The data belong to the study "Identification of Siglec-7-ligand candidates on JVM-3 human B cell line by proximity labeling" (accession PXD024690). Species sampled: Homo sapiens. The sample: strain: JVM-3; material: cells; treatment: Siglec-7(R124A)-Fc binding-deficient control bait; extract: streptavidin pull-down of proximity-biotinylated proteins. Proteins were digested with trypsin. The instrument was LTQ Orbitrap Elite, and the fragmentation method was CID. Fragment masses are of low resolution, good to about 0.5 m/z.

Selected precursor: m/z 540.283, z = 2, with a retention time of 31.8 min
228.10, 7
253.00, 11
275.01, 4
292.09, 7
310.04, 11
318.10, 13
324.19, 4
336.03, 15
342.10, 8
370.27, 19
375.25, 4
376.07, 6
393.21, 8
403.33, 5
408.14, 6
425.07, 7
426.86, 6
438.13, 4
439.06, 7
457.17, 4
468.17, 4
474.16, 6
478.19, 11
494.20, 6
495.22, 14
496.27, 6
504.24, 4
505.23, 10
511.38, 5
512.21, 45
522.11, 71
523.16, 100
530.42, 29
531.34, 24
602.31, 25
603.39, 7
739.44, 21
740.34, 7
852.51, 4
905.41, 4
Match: (+27.99)-AGALHAQVER (confidence 50%)
Identified fragments: {"y5+": 602.31, "y6+": 739.44, "y6++": 370.27, "b5+": 478.19, "b3+": 228.10, "y6+ M+1": 740.34, "y5+ M+1": 603.39, "y7++": 426.86, "y3+": 403.33, "y7+": 852.51}